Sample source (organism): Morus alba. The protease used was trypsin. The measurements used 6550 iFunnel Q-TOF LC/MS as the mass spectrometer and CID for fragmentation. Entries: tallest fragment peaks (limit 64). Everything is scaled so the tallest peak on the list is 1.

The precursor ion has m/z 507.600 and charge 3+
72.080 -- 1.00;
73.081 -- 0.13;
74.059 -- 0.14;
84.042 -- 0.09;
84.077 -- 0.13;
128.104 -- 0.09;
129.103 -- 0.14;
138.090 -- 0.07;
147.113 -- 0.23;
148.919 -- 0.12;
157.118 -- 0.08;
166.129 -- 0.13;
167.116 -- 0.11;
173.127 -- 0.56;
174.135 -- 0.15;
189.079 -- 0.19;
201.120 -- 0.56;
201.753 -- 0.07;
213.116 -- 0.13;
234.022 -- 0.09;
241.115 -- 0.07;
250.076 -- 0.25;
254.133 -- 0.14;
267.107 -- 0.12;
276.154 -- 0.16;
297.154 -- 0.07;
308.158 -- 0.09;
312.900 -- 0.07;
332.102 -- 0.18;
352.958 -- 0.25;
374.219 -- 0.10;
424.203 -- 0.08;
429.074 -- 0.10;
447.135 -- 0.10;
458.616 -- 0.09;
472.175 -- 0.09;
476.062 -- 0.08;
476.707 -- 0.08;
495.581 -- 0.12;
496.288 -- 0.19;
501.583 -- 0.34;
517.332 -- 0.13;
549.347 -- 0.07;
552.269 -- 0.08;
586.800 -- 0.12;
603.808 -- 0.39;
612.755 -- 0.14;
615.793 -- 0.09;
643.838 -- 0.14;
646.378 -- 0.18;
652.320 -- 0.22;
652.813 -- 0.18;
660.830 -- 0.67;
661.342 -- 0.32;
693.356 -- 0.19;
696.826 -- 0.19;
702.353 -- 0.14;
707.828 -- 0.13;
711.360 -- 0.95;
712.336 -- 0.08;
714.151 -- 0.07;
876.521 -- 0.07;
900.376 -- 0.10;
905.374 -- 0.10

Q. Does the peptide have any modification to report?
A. Modifications to report: none.

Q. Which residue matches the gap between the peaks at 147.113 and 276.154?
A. The difference is 129.041, which corresponds to glutamate (E), residue mass 129.043.

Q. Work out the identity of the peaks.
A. 147.113 = y1 +K, 74.059 = y1^2, 276.154 = y2 +E, 517.332 = y4 +LK, 646.378 = y5 +E, 374.219 = y6^2 +T, 603.808 = y10^2, 660.830 = y11^2 +N, 711.360 = y12^2 +T, 201.120 = b2 +VT, 129.103 = y1-H2O, 652.320 = y11-NH3^2, 702.353 = y12-H2O^2, 297.154 = b3-H2O, 173.127 = a2, 501.583 = p-H2O^3, 72.080 = V immonium

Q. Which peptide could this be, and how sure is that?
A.
1) VTNSEDKTELKEK: confident

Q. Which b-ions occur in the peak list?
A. b2.